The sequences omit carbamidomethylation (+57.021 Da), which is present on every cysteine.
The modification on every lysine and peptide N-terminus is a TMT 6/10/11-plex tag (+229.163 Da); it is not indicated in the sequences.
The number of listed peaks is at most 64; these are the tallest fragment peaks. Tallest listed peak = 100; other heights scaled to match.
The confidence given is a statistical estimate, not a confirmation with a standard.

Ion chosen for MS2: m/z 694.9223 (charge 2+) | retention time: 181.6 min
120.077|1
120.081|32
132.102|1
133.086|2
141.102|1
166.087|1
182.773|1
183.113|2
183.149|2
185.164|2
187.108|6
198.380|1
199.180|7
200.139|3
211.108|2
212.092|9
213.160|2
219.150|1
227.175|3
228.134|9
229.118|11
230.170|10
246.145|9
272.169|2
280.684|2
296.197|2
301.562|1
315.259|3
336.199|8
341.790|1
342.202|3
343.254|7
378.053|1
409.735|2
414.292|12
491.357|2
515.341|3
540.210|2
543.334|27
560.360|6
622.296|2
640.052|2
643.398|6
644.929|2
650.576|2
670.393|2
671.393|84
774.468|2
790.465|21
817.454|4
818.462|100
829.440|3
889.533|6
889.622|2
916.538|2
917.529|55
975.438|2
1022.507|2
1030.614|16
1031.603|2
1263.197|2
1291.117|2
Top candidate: LAEQFVLLNL 0.99
Mods: only the fixed ones; Formula: C63[13C]4H110N13[15N]O17; Calculated mass: 1387.8278 Da; Mass error: +1.6 ppm; Cleavages seen: 9 of 9; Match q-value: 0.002; Species: Homo sapiens; Specificity: one end was not made by the enzyme
Fragment matches:
  120.081 immonium F
  132.102 y1
  185.164 internal-VL-CO
  199.180 internal-LL-CO
  213.160 internal-VL
  227.175 internal-LL
  228.134 y2-H2O
  229.118 y2-NH3
  230.170 intact tag
  246.145 y2
  315.259 a1
  342.202 y3-NH3
  343.254 b1
  414.292 b2
  515.341 a3
  543.334 b3
  643.398 a4
  671.393 b4
  790.465 a5
  818.462 b5
  889.533 a6
  917.529 b6
  1030.614 b7

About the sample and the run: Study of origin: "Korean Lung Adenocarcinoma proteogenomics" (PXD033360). Biological source: Homo sapiens. The digesting enzyme was trypsin. Fragmentation was carried out by HCD, with Q Exactive as the instrument.